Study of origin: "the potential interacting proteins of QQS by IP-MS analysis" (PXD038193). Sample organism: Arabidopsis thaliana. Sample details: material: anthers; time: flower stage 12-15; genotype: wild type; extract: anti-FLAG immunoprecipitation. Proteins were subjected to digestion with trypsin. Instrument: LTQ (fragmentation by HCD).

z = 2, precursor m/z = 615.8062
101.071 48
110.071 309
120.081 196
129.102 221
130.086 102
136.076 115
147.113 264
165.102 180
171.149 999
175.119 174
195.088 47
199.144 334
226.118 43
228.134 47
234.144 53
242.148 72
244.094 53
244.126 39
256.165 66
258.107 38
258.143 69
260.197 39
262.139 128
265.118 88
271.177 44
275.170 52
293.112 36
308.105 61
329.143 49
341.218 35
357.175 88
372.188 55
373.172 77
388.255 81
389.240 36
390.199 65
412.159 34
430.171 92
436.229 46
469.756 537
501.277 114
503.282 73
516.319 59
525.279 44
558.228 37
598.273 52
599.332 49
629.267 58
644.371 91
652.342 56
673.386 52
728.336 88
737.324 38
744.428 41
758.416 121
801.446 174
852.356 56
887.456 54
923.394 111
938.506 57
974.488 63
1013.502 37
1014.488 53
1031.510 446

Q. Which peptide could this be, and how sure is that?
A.
1) YEHGAAVIQDK	firm

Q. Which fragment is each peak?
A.
* 147.11 = y_1
* 262.14 = y_2
* 390.20 = y_3
* 503.28 = y_4
* 673.39 = y_6
* 744.43 = y_7
* 801.45 = y_8
* 938.51 = y_9
* 469.76 = y_9++
* 293.11 = b_2
* 430.17 = b_3
* 558.23 = b_5
* 629.27 = b_6
* 728.34 = b_7
* 129.10 = y_1-H2O
* 130.09 = y_1-NH3
* 244.13 = y_2-H2O
* 372.19 = y_3-H2O
* 373.17 = y_3-NH3
* 412.16 = b_3-H2O
* 265.12 = a_2
* 242.15 = internal-AAV
* 341.22 = internal-VIQ
* 357.18 = internal-IQD
* 101.07 = immonium Q
* 110.07 = immonium H
* 136.08 = immonium Y
Likely co-fragmented peptide: VVGSENGAQLQK [z=2] - b_2 199.14, b_3 256.17, y_2 275.17, y_3 388.26, y_6 644.37, y_7 758.42, y_8 887.46, y_9 974.49, y_10 1031.51